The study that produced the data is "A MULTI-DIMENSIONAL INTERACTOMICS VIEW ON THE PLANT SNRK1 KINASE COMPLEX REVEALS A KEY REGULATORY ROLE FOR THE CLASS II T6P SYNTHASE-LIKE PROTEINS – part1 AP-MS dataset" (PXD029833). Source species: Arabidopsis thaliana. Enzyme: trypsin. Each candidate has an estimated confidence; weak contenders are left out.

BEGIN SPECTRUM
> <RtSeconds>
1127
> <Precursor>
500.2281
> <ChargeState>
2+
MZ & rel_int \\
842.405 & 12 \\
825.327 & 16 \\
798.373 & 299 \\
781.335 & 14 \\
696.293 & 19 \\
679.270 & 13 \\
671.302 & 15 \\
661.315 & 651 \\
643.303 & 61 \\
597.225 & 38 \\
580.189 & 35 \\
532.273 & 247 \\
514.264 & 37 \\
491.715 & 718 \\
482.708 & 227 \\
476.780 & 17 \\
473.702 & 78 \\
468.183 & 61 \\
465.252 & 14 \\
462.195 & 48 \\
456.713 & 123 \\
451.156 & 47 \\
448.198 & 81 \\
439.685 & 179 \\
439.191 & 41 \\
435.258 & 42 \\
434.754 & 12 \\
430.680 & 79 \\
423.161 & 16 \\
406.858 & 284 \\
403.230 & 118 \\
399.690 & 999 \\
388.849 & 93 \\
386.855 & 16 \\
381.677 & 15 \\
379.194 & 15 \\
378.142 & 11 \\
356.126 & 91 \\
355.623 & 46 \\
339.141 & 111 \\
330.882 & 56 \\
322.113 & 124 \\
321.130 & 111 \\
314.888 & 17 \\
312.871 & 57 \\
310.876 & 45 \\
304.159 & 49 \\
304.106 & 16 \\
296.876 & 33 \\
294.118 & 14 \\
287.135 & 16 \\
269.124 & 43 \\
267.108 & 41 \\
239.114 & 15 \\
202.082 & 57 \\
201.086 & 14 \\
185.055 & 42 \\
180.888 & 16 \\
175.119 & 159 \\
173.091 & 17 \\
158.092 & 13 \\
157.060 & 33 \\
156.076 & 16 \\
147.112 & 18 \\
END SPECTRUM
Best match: SNHEEVER (confidence 99%)
Mods: none
Monoisotopic mass: 998.4417 Da
Precursor error: -0.1 ppm
Bond coverage: 7 of 7
Observed mass: 998.442 Da
Ion assignments:
158.092	y1-17
175.119	y1
185.055	b2-17
202.082	b2
239.114	int. HE-28
267.108	int. HE
287.135	y2-17
304.159	y2
321.130	b3-18
322.113	b3-17
339.141	b3
399.690	y6^2
403.230	y3
448.198	y7-17^2
451.156	b4-17
456.713	y7^2
468.183	b4
491.715	parent-17^2
514.264	y4-18
532.273	y4
597.225	b5
643.303	y5-18
661.315	y5
679.270	b6-17
696.293	b6
798.373	y6